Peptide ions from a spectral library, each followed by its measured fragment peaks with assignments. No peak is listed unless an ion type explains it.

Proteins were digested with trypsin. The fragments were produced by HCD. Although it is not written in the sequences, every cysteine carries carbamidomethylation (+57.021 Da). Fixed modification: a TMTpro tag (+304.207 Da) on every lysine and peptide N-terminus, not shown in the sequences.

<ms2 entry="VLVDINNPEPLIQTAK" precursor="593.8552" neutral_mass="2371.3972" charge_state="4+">
<mzs>324.1528 404.2804 437.2366 451.3170 517.3637 522.3538 528.8373 537.8421 616.4316 623.4011 731.4579 733.4512 734.4366 751.4593 844.5414 958.5844 1072.6246</mzs>
<intensities>12 26 17 89 45 57 15 12 29 62 100 13 11 20 24 15 24</intensities>
<ann>"int PEP" "b1" "int PEPL" "y1" "b2" "y2" "y7-H2O 2+" "y7 2+" "b3" "y3" "b4" "y4-H2O" "y4-NH3" "y4" "b5" "b6" "b7"</ann>
</ms2>
Conf.: confident

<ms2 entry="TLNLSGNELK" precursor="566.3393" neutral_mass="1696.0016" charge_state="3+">
<mzs>305.2126 406.2603 451.3172 519.3433 564.4009 633.3855 693.4423 746.4685 833.4987 847.4759 890.5201</mzs>
<intensities>17 8 100 13 38 55 8 22 11 5 6</intensities>
<ann>"whole tag" "b1" "y1" "b2" "y2" "b3" "y3" "b4" "b5" "y5-NH3" "b6"</ann>
</ms2>
Conf.: confident

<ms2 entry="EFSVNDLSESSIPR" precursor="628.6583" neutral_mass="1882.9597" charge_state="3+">
<mzs>120.0801 175.1178 255.1434 272.1703 305.2123 472.2858 559.3163 581.3235 650.3436 668.3535 688.3591 749.4096 767.4224 775.3897 888.4717 996.4893 1003.5001 1117.5381</mzs>
<intensities>16 12 13 48 48 17 33 25 34 77 34 12 34 100 19 63 12 18</intensities>
<ann>"imm. F" "y1" "y2-NH3" "y2" "whole tag" "y4" "y5" "b2" "b3-H2O" "b3" "y6" "b4-H2O" "b4" "y7" "y8" "b6" "y9" "y10"</ann>
</ms2>
Conf.: confident